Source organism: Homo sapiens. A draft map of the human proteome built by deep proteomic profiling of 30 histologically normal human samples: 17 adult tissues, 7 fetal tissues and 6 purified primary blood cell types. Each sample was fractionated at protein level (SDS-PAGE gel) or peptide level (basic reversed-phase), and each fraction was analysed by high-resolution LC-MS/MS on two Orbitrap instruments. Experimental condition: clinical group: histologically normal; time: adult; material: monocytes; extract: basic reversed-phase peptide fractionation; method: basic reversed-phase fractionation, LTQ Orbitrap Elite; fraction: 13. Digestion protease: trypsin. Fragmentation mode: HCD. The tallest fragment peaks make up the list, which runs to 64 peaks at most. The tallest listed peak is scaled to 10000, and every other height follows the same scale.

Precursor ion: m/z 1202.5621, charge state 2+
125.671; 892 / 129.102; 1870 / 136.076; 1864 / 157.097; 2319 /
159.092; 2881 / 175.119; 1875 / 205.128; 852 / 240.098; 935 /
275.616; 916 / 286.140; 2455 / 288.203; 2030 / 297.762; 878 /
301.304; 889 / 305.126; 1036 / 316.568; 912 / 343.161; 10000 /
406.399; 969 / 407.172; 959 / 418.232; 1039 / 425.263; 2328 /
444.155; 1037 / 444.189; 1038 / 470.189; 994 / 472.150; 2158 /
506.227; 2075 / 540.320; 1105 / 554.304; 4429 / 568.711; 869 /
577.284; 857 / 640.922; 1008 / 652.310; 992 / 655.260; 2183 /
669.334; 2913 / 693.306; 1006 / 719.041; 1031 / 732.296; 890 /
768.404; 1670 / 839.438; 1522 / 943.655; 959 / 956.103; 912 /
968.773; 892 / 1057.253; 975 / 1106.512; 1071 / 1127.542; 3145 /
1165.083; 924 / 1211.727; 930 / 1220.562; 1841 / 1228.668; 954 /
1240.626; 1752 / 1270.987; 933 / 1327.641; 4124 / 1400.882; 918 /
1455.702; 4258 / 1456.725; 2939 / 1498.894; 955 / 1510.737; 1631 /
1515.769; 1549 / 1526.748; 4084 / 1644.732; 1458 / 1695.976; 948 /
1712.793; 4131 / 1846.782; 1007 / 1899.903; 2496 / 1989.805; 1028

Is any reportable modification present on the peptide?
Yes, specifically carbamylation on the N-terminus and carbamidomethylation on C12.

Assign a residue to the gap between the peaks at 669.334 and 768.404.
Gap: 99.070 | Match: valine (V) | Residue mass: 99.068

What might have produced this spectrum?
{"[Carbamyl]-LEGYWGEAQSLC[Carbamidomethyl]QAVDEHLR": 0.90}

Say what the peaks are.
[(129.102, "a1"), (136.076, "immonium Y"), (157.097, "b1"), (159.092, "immonium W"), (175.119, "y1"), (286.140, "b2"), (288.203, "y2"), (343.161, "b3"), (407.172, "internal-GYW"), (425.263, "y3"), (444.189, "internal-WGEA"), (506.227, "b4"), (554.304, "y4"), (652.310, "y5-NH3"), (669.334, "y5"), (768.404, "y6"), (839.438, "y7"), (1240.626, "y10"), (1327.641, "y11"), (1455.702, "y12"), (1526.748, "y13"), (1712.793, "y15")]